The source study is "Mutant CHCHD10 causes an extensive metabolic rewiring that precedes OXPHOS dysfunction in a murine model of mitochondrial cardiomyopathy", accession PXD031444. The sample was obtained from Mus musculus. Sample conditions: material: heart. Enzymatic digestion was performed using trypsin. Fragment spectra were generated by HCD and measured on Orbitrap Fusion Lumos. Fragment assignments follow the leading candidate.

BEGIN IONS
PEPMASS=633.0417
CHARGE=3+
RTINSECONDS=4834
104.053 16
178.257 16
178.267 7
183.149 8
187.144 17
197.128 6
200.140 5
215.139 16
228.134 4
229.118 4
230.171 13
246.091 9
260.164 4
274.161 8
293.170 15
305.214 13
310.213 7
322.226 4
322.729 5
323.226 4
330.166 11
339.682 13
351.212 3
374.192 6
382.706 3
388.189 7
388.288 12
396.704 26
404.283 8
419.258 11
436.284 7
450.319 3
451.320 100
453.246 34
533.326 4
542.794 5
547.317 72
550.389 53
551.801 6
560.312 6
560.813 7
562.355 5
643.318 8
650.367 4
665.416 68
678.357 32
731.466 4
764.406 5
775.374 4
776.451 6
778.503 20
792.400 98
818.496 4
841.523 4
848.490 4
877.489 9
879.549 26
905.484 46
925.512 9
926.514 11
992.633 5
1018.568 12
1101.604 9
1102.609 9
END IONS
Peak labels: 104.053 = immonium M, 187.144 = int(LT-CO), 197.128 = int(LT-H2O), 200.140 = int(NL-CO), 215.139 = int(LT), 228.134 = int(NL), 229.118 = int(LD), 246.091 = int(MN), 305.214 = tag ion, 330.166 = int(TLD), 419.258 = b1, 451.320 = y1, 547.317 = b2, 550.389 = y2, 650.367 = a3, 665.416 = y3, 678.357 = b3, 764.406 = a4, 775.374 = b4-NH3, 778.503 = y4, 792.400 = b4, 877.489 = a5, 879.549 = y5, 905.484 = b5, 992.633 = y6, 1018.568 = b6, 1101.604 = b7-H2O, 1102.609 = b7-H2O M+1
Possible sequences:
1. [TMTpro]-NQMNLLTLDVK[TMTpro], 0.99
Modified residues: a TMTpro tag on the N-terminus and a TMTpro tag on K11; Chemical formula: C71[13C]14H147N17[15N]4O24S; Monoisotopic mass: 1896.1000 Da; Bond coverage: 10 of 10; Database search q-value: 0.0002; Protein: Mitofusin-1 (Mfn1, Q811U4); Protein's organism: Mus musculus; Residues whose order the peaks leave open: none